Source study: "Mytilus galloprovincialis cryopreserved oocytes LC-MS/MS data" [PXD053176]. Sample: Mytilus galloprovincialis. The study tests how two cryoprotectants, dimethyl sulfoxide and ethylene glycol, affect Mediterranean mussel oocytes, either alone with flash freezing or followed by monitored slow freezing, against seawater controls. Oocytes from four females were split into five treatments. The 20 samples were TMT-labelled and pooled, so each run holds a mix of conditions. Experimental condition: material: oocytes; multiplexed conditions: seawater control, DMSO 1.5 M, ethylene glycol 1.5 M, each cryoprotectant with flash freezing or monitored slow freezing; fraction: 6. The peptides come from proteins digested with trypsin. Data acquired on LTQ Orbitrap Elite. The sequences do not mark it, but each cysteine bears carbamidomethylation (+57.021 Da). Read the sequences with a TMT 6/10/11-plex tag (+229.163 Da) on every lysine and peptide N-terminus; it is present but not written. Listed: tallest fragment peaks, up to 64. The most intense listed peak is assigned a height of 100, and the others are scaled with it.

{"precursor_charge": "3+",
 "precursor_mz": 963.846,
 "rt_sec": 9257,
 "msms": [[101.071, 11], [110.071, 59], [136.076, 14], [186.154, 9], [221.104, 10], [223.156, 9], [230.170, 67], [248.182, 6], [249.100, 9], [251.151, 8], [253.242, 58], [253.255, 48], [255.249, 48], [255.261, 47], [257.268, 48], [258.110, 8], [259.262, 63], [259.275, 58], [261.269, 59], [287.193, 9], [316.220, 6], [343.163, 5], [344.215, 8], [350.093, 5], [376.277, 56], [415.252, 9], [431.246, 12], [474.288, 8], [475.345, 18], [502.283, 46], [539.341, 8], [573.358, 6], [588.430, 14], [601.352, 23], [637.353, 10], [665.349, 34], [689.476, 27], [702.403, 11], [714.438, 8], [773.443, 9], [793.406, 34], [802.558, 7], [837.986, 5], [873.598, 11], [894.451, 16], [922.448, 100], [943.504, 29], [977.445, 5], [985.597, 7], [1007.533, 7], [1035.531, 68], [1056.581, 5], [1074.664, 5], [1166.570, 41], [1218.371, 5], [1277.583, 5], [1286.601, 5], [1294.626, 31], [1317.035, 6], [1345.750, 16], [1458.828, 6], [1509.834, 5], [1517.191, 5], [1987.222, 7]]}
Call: GQSYQELMQHLGDGNEALTLVK
P(correct): 0.99
Lower-ranked matches: none found
Modifications: only the fixed ones | Elemental formula: C120[13C]8H207N31[15N]2O40S | Theoretical neutral mass: 2888.5108 Da | Intensity explained: 53% | Backbone bonds with an ion: 17 of 21 | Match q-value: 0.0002 | Observed mass: 2888.516 Da | Order not fixed by the main ion series: G12-E16
Annotation:
ion	m/z
y(1)	376.277
y(2)	475.345
y(3)	588.430
y(4)	689.476
y(5)	802.558
y(6)	873.598
y(11)	1345.750
y(12)	1458.828
b(1)	287.193
b(2)	415.252
b(3)	502.283
b(4)	665.349
b(5)	793.406
b(6)	922.448
b(7)	1035.531
b(8)	1166.570
b(9)	1294.626
a(3)	474.288
a(4)	637.353
a(6)	894.451
a(7)	1007.533
internal HL-CO	223.156
internal HL	251.151
internal QE	258.110
internal LGDG	343.163
imm. Q	101.071
imm. H	110.071
imm. Y	136.076
cleaved tag	230.170
Likely interfering peptide: NSAVLNDIVAYYK (2+, m/z 964.55): b(2) 431.246, y(2) 539.341, b(4) 601.352, y(3) 702.403, b(5) 714.438, y(4) 773.443, b(7) 943.504, y(6) 985.597